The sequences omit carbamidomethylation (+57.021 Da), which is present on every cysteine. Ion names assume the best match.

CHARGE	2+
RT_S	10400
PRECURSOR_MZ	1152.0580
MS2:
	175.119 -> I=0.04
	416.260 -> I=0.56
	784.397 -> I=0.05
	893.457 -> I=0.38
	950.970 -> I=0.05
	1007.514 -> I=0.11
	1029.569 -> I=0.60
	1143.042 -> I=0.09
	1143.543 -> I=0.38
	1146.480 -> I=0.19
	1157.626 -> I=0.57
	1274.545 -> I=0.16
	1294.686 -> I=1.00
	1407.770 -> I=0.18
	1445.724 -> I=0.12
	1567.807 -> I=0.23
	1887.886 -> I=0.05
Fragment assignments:
175.12,y1
416.26,y4
1029.57,y11
1157.63,y12
1294.69,y13
1407.77,y14
1567.81,y15
784.40,y15 2+
893.46,y17 2+
950.97,y18 2+
1007.51,y19 2+
1146.48,b10
1274.55,b11
1143.04,p-H2O 2+
1143.54,p-NH3 2+
Rank 1: SSDIDAFCIHQGSAAIVDAVAR
Est. probability: 90%
Alternatives: none
PTMs: only the fixed ones
Chemical formula: C97H155N29O34S
Explained intensity: 96%
Bonds covered: 10 of 21
From protein: Beta-ketoacyl-acyl-carrier-protein synthase I (PP_4379, Q88ES4)
Position in protein: 228-249
Organism: Pseudomonas putida
Precursor neutral mass: 2302.101 Da

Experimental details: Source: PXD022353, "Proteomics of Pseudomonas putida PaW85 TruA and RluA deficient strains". The sample under study is from Pseudomonas putida KT2440. The sample: strain: PaW85 (KT2440 isogenic); material: whole cells; genotype: truA deletion; medium: M9 glucose + casamino acids; time: mid-log phase. Digest: trypsin. Measurements were performed with LTQ Orbitrap XL as the instrument.